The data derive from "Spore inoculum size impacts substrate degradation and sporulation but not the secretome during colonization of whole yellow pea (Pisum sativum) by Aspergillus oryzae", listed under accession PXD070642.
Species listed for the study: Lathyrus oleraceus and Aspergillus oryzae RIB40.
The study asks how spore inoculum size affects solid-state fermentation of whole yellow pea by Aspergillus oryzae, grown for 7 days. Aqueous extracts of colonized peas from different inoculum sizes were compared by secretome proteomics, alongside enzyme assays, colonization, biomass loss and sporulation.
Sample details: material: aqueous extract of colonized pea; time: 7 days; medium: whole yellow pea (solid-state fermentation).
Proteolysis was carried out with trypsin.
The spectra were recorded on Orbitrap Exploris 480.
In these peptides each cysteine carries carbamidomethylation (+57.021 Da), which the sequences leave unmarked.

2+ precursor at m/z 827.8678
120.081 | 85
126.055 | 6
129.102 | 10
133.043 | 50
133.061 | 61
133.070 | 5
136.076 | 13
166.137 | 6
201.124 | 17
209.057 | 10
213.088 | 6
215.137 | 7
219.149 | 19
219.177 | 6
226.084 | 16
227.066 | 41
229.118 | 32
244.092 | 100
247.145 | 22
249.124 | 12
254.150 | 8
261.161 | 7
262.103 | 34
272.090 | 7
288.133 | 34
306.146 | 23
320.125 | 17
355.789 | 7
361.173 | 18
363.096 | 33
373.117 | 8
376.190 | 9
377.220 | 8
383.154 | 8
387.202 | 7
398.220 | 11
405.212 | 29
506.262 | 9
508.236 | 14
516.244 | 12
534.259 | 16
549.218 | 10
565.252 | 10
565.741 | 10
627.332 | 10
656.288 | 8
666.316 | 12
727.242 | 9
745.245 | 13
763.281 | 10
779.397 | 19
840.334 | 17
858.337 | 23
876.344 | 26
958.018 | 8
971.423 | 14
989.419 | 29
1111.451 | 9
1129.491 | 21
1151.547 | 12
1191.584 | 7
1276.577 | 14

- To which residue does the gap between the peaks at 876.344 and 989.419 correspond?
  Peak-to-peak difference 113.075; matches leucine or isoleucine (L/I), residue mass 113.084.

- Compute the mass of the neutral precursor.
  Taking the proton mass 1.00728 off the m/z and then multiplying by 2 gives 1653.721 Da.

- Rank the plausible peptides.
  1. SDCPDSTLLGTFVEN (99%)

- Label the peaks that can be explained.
  244.09: y2-H2O+ | 120.08: immonium F | 133.06: y1+ | 133.04: immonium C(cam) | 288.13: int(GTF-H2O) | 262.10: y2+ | 363.10: b3+ | 229.12: int(VE) | 989.42: b9+ | 405.21: int(GTFV) | 876.34: b8+ | 858.34: b8-H2O+ | 306.15: int(GTF) | 247.15: int(FV) | 1129.49: b11-H2O+ | 219.15: int(FV-CO) | 779.40: y7+ | 361.17: y3+ | 201.12: int(VE-CO) | 508.24: y4+ | 971.42: b9-H2O+ | 1276.58: b12-H2O+ | 745.25: b7-H2O+ | 249.12: int(TF) | 666.32: y6+ | 627.33: int(PDSTLL) | 376.19: int(FVE) | 373.12: int(DCP) | 215.14: int(TL) | 213.09: int(PD)

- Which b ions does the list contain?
  b3, b8 and b9.

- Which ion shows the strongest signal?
  m/z 244.092: y2-H2O+, the last 2 residues (EN), charge 1+ after loss of water.

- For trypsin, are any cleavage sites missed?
  Missed sites: 0.

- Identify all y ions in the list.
  y1, y2, y3, y4, y6 and y7.